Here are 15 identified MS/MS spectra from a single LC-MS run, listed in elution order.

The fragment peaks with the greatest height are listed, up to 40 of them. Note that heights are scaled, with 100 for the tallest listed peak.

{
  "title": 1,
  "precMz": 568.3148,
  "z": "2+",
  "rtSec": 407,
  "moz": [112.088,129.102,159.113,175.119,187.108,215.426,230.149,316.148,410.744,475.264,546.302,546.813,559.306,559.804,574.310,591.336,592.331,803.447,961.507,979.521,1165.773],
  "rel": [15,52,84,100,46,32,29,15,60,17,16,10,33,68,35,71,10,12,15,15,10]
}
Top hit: SVETKPYRR (prob. 98%)
Molecular formula: C49H82N16O15; Error: +0.4 ppm; Matched intensity: 81%; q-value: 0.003; Protein's organism: Frankia alni; Order not fixed by the main ion series: S1-V2, T4-K5, P6-R8
Fragment matches: imm. R-NH3 112.088 | a2 159.113 | y1 175.119 | b2 187.108 | int(TK) 230.149 | b3 316.148 | y6^2 410.744 | y7^2 475.264 | p-H2O^2 559.306 | p-NH3^2 559.804 | y4-NH3 574.310 | y4 591.336 | y6-NH3 803.447 | b8 961.507

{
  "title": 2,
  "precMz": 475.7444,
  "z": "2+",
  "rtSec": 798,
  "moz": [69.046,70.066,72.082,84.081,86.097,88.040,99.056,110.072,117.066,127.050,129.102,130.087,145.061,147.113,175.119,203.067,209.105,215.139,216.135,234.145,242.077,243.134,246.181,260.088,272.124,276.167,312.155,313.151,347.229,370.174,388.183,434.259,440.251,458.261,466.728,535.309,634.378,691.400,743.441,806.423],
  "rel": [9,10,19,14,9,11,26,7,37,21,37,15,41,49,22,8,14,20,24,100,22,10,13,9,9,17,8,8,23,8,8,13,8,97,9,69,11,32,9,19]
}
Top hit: GSDGVTSTVK (prob. 99%)
Molecular formula: C38H67N11O17; Error: +2.7 ppm; Matched intensity: 53%; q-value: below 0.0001; Protein's organism: Frankia alni; Order not fixed by the main ion series: G1-S2
Fragment matches: imm. V 72.082 | imm. K-NH3 84.081 | imm. D 88.040 | a2 117.066 | b2-H2O 127.050 | y1-H2O 129.102 | y1-NH3 130.087 | b2 145.061 | y1 147.113 | int(SD) 203.067 | b3-H2O 242.077 | y2 246.181 | b3 260.088 | int(DGV) 272.124 | y3 347.229 | y4 434.259 | y5 535.309 | y6 634.378 | y7 691.400 | y8 806.423

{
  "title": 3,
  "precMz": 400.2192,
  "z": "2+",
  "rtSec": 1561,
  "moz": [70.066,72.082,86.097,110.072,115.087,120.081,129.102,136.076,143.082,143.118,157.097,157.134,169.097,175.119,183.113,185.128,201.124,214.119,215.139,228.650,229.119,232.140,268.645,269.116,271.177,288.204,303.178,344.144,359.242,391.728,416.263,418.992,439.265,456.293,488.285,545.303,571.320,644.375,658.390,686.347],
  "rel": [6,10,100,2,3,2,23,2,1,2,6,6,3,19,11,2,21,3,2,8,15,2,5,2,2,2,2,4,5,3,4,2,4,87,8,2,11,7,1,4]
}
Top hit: LDDPALR (prob. 99%)
Molecular formula: C34H58N10O12; Error: +0.3 ppm; Matched intensity: 74%; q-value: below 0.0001; Protein's organism: Frankia alni; Order not fixed by the main ion series: none
Fragment matches: imm. P 70.066 | imm. L/I 86.097 | int(AL-CO) 157.134 | int(PA) 169.097 | y1 175.119 | int(AL) 185.128 | a2 201.124 | y4^2 228.650 | b2 229.119 | y2-NH3 271.177 | y2 288.204 | b3 344.144 | y3 359.242 | y4-NH3 439.265 | y4 456.293 | y5 571.320 | y6 686.347

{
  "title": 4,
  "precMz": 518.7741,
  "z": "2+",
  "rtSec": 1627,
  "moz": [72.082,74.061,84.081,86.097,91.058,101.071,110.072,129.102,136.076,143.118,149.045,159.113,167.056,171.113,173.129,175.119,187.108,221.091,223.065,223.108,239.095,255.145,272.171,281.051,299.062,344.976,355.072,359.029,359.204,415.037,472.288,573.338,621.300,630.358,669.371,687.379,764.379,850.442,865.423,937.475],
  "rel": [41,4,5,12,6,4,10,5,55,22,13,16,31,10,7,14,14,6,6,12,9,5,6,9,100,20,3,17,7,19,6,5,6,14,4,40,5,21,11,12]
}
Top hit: VSYGGTLSPR (prob. 99%)
Molecular formula: C45H73N13O15; Error: -1.2 ppm; Matched intensity: 46%; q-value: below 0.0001; Protein's organism: Frankia alni; Order not fixed by the main ion series: none
Fragment matches: imm. V 72.082 | imm. T 74.061 | imm. L/I 86.097 | imm. Y 136.076 | a2 159.113 | y1 175.119 | b2 187.108 | int(YG) 221.091 | y2-NH3 255.145 | y2 272.171 | y3 359.204 | y4 472.288 | y5 573.338 | y6 630.358 | y7-H2O 669.371 | y7 687.379 | y8 850.442 | y9 937.475

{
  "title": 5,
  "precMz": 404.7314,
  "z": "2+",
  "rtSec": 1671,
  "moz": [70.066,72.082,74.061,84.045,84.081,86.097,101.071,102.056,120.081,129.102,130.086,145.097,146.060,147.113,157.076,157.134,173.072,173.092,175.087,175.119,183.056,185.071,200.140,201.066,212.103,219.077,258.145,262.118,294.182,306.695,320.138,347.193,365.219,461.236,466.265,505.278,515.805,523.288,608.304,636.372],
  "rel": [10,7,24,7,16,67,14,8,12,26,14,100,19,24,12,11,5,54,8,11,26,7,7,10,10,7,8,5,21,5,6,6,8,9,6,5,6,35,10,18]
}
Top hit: TAIGTAFK (prob. 99%)
Molecular formula: C37H61N9O11; Error: -1.0 ppm; Matched intensity: 65%; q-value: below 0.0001; Protein's organism: Frankia alni; Order not fixed by the main ion series: T1-A2
Fragment matches: a1 74.061 | imm. K-NH3 84.081 | imm. L/I 86.097 | imm. F 120.081 | y1-H2O 129.102 | y1-NH3 130.086 | a2 145.097 | y1 147.113 | b2 173.092 | y2 294.182 | y3 365.219 | y4 466.265 | y5-H2O 505.278 | y5 523.288 | y6 636.372

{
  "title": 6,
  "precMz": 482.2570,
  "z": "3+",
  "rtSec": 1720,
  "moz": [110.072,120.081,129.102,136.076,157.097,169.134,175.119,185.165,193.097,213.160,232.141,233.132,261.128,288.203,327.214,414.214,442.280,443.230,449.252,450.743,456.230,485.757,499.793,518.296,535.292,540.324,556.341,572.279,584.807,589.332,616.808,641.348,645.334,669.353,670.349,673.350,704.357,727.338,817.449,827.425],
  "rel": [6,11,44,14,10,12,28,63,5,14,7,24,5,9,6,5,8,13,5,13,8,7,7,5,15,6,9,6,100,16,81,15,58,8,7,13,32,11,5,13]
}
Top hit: VIGVDRSPDM(+15.99)LAR (prob. 90%)
Molecular formula: C60H105N19O20S; Error: -0.8 ppm; Matched intensity: 45%; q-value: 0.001; Protein's organism: Frankia alni; Order not fixed by the main ion series: G3-A12
Fragment matches: y1 175.119 | a2 185.165 | b2 213.160 | y4-CH4SO 442.280 | y11-CH4SO^2 584.807 | y11^2 616.808 | y12-CH4SO^2 641.348 | y12^2 673.350

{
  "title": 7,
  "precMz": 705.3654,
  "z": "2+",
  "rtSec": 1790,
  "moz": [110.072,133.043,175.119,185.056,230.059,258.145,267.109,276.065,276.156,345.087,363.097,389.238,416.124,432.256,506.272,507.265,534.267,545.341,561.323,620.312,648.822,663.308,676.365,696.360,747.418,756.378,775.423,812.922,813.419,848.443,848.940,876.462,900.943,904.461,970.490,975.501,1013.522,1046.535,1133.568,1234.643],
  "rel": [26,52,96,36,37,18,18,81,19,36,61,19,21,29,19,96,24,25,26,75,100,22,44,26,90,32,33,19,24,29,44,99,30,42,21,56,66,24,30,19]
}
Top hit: LGPEHEAMIGTVR (prob. 99%)
Molecular formula: C60H100N18O19S; Error: +2.1 ppm; Matched intensity: 50%; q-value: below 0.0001; Protein's organism: Frankia alni; Order not fixed by the main ion series: P3-E4, A7-M8, G10-V12
Fragment matches: imm. H 110.072 | y1 175.119 | int(GTV) 258.145 | int(EH) 267.109 | y4 432.256 | a5 506.272 | y9^2 507.265 | b5 534.267 | y5 545.341 | y11^2 620.312 | y12^2 648.822 | b6 663.308 | p-H2O^2 696.360 | y7 747.418 | y8 876.462 | y9 1013.522
Probable co-eluting peptide: C(+57.02)DSAAEVDATIEK, 2+, precursor 704.82. Ions: b2 276.065 | y2 276.156 | b3 363.097 | y3 389.238 | y5 561.323 | y7 775.423 | y8 904.461 | y9 975.501 | y10 1046.535 | y11 1133.568

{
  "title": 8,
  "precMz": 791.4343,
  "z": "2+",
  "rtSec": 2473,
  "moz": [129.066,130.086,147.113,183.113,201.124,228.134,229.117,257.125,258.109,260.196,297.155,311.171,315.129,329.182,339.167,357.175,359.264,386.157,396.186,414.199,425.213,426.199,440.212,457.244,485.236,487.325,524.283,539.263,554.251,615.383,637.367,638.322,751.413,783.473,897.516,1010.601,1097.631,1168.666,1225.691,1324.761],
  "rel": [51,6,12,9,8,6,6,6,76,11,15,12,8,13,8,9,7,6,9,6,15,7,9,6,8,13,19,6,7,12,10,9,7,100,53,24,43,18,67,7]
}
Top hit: GAEVGASLNPAQQVIK (prob. 99%)
Molecular formula: C68H116N20O23; Error: +1.2 ppm; Matched intensity: 91%; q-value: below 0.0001; Protein's organism: Frankia alni; Order not fixed by the main ion series: G1-A2, P10-A11
Fragment matches: b2 129.066 | y1-NH3 130.086 | y1 147.113 | int(SL-H2O) 183.113 | int(SL) 201.124 | int(LN) 228.134 | int(EV) 229.117 | int(QQ) 257.125 | b3 258.109 | y2 260.196 | int(PAQ) 297.155 | a4 329.182 | b4-H2O 339.167 | b4 357.175 | y3 359.264 | b5-H2O 396.186 | b5 414.199 | int(PAQQ) 425.213 | a6 457.244 | b6 485.236 | y4 487.325 | int(PAQQV) 524.283 | b7-H2O 554.251 | y5 615.383 | int(PAQQVI) 637.367 | y7 783.473 | y8 897.516 | y9 1010.601 | y10 1097.631 | y11 1168.666 | y12 1225.691 | y13 1324.761

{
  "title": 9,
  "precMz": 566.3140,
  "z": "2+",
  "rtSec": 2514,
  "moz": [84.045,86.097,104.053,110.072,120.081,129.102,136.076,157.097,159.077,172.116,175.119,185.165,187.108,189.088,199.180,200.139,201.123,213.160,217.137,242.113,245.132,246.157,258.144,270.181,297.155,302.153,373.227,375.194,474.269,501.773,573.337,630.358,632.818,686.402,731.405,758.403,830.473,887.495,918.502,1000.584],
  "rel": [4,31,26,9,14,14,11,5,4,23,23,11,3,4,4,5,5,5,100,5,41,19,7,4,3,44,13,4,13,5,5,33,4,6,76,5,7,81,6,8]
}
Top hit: MLGVTGVVEAR (prob. 99%)
Molecular formula: C48H86N14O15S; Error: +1.5 ppm; Matched intensity: 80%; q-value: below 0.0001; Protein's organism: Frankia alni; Order not fixed by the main ion series: V8-E9
Fragment matches: imm. E-H2O 84.045 | imm. L/I 86.097 | imm. M 104.053 | int(GV-CO) 129.102 | int(GV) 157.097 | int(TG) 159.077 | y1 175.119 | int(VT) 201.123 | a2 217.137 | b2 245.132 | y2 246.157 | int(GVT) 258.144 | int(LGV) 270.181 | b3 302.153 | y4 474.269 | y5 573.337 | y6 630.358 | y7 731.405 | y8 830.473 | y9 887.495 | y10 1000.584

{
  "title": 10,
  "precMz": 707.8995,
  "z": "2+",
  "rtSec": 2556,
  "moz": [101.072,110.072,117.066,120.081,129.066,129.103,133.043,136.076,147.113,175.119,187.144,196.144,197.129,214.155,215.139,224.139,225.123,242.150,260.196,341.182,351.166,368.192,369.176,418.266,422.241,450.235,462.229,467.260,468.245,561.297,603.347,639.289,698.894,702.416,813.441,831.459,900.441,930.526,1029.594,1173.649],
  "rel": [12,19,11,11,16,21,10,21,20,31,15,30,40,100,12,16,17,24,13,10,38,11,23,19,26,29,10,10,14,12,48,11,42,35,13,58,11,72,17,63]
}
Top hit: QIGSVVEVGQSALK (prob. 99%)
Molecular formula: C61H107N17O21; Error: +1.2 ppm; Matched intensity: 64%; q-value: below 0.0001; Protein's organism: Frankia alni; Order not fixed by the main ion series: Q1-I2, G3-S4, G9-Q10, S11-A12
Fragment matches: a1 101.072 | y1-H2O 129.103 | y1 147.113 | a2 214.155 | b2-H2O 224.139 | b2-NH3 225.123 | b2 242.150 | y2 260.196 | b4-H2O 368.192 | b4-NH3 369.176 | y4 418.266 | b5-H2O 467.260 | b5-NH3 468.245 | y6 603.347 | p-H2O^2 698.894 | y7 702.416 | y8-H2O 813.441 | y8 831.459 | y9 930.526 | y10 1029.594 | y12 1173.649

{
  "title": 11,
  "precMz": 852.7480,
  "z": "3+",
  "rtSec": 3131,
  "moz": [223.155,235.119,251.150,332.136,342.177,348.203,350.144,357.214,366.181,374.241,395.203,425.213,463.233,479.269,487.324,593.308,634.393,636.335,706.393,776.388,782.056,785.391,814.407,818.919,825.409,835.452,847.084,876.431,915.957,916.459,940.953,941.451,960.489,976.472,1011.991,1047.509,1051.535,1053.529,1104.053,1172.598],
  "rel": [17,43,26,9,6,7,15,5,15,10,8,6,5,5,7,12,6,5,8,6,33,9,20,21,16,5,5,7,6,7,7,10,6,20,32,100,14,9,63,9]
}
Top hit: DPHLAAAEDALARGDIDTAVESYR (prob. 90%)
Molecular formula: C108H170N32O40; Error: -1.2 ppm; Matched intensity: 75%; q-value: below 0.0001; Protein's organism: Frankia alni; Order not fixed by the main ion series: A10-D15, I16-D17, T18-E21, S22-R24
Fragment matches: int(HL-CO) 223.155 | int(PH) 235.119 | int(HL) 251.150 | b3-H2O 332.136 | int(PHL) 348.203 | b3 350.144 | y3 425.213 | b4 463.233 | y22^3 782.056 | y23^3 814.407 | y15^2 818.919 | y7 825.409 | y16^2 876.431 | y17^2 940.953 | y17^2 iso1 941.451 | y18^2 976.472 | y19^2 1011.991 | y20^2 1047.509 | y9 1053.529 | y21^2 1104.053

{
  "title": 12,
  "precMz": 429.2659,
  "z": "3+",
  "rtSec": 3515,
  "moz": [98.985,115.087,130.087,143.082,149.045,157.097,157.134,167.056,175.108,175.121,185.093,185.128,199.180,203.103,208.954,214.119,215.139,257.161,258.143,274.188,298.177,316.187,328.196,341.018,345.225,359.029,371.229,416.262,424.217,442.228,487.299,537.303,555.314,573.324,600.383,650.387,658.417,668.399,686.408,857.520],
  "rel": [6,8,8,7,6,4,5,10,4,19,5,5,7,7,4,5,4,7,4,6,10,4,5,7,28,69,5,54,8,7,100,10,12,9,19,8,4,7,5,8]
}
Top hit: TTLLSGLIAAAVR (prob. 99%)
Molecular formula: C57H104N16O17; Error: -0.5 ppm; Matched intensity: 70%; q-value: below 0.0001; Protein's organism: Frankia alni; Order not fixed by the main ion series: S5-G6
Fragment matches: int(AA-CO) 115.087 | int(AA) 143.082 | int(IA-CO) 157.134 | a2 175.108 | y1 175.121 | b2-H2O 185.093 | int(IA) 185.128 | b2 203.103 | int(AAA) 214.119 | int(TL) 215.139 | y2-NH3 257.161 | int(LSG) 258.143 | y2 274.188 | b3-H2O 298.177 | b3 316.187 | y3-NH3 328.196 | y3 345.225 | int(LLSG) 371.229 | y4 416.262 | y5 487.299 | b6-H2O 555.314 | b6 573.324 | y6 600.383 | a7 658.417 | b7-H2O 668.399 | b7 686.408 | y9 857.520

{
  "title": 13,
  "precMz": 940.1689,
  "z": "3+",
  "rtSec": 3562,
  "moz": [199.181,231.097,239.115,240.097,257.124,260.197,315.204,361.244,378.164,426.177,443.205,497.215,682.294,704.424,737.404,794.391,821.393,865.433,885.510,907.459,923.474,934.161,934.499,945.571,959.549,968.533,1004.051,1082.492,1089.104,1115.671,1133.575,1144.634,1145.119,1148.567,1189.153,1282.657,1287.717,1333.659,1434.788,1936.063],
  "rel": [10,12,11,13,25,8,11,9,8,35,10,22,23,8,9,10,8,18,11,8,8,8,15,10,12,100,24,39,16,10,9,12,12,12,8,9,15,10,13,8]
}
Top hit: QQWAQGIAPPIGHFGDAVAAVTELTLK (prob. 90%)
Molecular formula: C129H200N34O37; Error: +1.2 ppm; Matched intensity: 68%; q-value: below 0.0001; Protein's organism: Frankia alni; Order not fixed by the main ion series: A4-Q5, G6-I7, P9-H13, G15-D16, A17-V18, A19-V21, T22-L24, L26-K27
Fragment matches: int(TE) 231.097 | b2-H2O 239.115 | b2-NH3 240.097 | b2 257.124 | y2 260.197 | y3 361.244 | b3-NH3 426.177 | b3 443.205 | b4-NH3 497.215 | b6-NH3 682.294 | y6 704.424 | b7-H2O 794.391 | b8-H2O 865.433 | p-H2O^3 934.161 | p-NH3^3 934.499 | y9 945.571 | y19^2 968.533 | y20^2 1004.051 | y22^2 1089.104 | y11 1115.671 | y13 1287.717 | y14 1434.788 | y19 1936.063

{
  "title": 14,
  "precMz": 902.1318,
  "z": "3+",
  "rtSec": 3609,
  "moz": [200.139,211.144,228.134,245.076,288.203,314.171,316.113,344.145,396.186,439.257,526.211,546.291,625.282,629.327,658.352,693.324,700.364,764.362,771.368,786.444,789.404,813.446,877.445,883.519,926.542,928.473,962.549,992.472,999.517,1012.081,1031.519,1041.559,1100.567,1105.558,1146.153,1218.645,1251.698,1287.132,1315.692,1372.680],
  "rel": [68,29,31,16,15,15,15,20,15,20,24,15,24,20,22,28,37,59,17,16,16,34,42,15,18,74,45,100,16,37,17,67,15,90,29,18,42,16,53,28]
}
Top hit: QVADEVFKVTGTNPLLDLAM(+15.99)ELER (prob. 90%)
Molecular formula: C118H194N30O40S; Error: -2.0 ppm; Matched intensity: 81%; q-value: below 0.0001; Protein's organism: Frankia alni; Order not fixed by the main ion series: Q1-V2, A3-N13, E21-R24
Fragment matches: a2 200.139 | int(PL) 211.144 | b2 228.134 | int(DE) 245.076 | int(ADE) 316.113 | int(DEV) 344.145 | b4-H2O 396.186 | int(PLLD) 439.257 | b5-NH3 526.211 | y4 546.291 | b6-NH3 625.282 | b12-H2O^2 629.327 | y11^2 658.352 | y5 693.324 | y6-CH4SO 700.364 | y6 764.362 | b7-H2O 771.368 | y7-CH4SO 813.446 | y7 877.445 | y8-CH4SO 928.473 | y8 992.472 | b9-NH3 999.517 | y9-CH4SO 1041.559 | b10-NH3 1100.567 | y9 1105.558 | y10 1218.645 | y11-CH4SO 1251.698 | y11 1315.692 | b13-NH3 1372.680

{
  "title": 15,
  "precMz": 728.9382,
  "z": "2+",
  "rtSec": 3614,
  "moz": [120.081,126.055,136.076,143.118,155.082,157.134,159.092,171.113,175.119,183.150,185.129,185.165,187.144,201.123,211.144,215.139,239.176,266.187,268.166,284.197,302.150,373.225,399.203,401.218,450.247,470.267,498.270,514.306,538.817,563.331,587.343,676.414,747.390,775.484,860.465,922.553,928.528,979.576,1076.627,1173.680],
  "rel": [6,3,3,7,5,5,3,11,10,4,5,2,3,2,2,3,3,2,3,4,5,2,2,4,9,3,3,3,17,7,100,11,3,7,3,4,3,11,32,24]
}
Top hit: GLLPPGFVLLGFAR (prob. 99%)
Molecular formula: C72H113N17O15; Error: +1.1 ppm; Matched intensity: 86%; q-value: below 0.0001; Protein's organism: Frankia alni; Order not fixed by the main ion series: G1-L2, G11-A13
Fragment matches: imm. F 120.081 | a2 143.118 | int(PG) 155.082 | b2 171.113 | y1 175.119 | int(LP-CO) 183.150 | int(LP) 211.144 | b3-H2O 266.187 | b3 284.197 | int(PGF) 302.150 | int(PPGF) 399.203 | int(PGFV) 401.218 | y4 450.247 | int(PPGFV) 498.270 | int(PGFVL) 514.306 | y10^2 538.817 | y5 563.331 | y11^2 587.343 | y6 676.414 | y7 775.484 | y8 922.553 | y9 979.576 | y10 1076.627 | y11 1173.680

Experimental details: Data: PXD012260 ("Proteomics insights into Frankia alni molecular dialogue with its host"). The origin of the sample is Frankia alni ACN14a. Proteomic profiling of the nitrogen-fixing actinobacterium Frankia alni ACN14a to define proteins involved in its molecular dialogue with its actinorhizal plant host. Sample conditions: strain: ACN14a. Enzyme used for proteolysis: trypsin. MS instrument: Q Exactive.